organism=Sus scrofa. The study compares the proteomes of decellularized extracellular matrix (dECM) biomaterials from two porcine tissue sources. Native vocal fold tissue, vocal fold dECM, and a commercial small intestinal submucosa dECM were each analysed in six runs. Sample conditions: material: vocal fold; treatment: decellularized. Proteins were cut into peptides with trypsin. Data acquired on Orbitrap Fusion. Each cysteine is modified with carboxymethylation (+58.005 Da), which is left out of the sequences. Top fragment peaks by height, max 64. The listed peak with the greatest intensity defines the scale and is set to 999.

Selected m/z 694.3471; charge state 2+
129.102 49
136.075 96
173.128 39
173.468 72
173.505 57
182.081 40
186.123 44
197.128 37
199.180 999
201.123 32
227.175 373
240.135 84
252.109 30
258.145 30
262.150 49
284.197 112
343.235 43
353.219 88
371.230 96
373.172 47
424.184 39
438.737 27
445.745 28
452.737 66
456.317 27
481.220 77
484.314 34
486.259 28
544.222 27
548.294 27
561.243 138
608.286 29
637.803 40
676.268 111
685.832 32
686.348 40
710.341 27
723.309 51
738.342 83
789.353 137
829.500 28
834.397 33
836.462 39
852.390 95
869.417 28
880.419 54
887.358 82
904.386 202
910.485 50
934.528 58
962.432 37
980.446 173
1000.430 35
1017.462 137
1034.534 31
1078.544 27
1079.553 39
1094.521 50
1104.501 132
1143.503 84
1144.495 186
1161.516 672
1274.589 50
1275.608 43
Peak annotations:
182.081 y1 +Y
424.184 y3 +NQ
561.243 y4 +H
676.268 y5 +D
789.353 y6 +I
904.386 y7 +D
1017.462 y8 +L
1104.501 y9 +S
1161.516 y10 +G
1274.589 y11 +L
637.803 y11^2+
227.175 b2 +LL
284.197 b3 +G
371.230 b4 +S
484.314 b5 +L
1078.544 b10
887.358 y7-NH3
1000.430 y8-NH3
1143.503 y10-H2O
1144.495 y10-NH3
353.219 b4-H2O
199.180 a2
343.235 a4
456.317 a5
685.832 precursor-NH3^2+
173.128 int(SL-CO)
201.123 int(SL)
240.135 int(LGS-H2O)
252.109 int(HN)
258.145 int(LGS)
373.172 int(GSLD)
136.075 imm Y
Sequence: LLGSLDIDHNQY (0.99)
Mods: none
Theoretical neutral mass: 1386.6779 Da
Mass error: +1.2 ppm
Explained intensity: 73%
Bond coverage: 11 of 11
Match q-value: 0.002
Specificity: one end was not made by the enzyme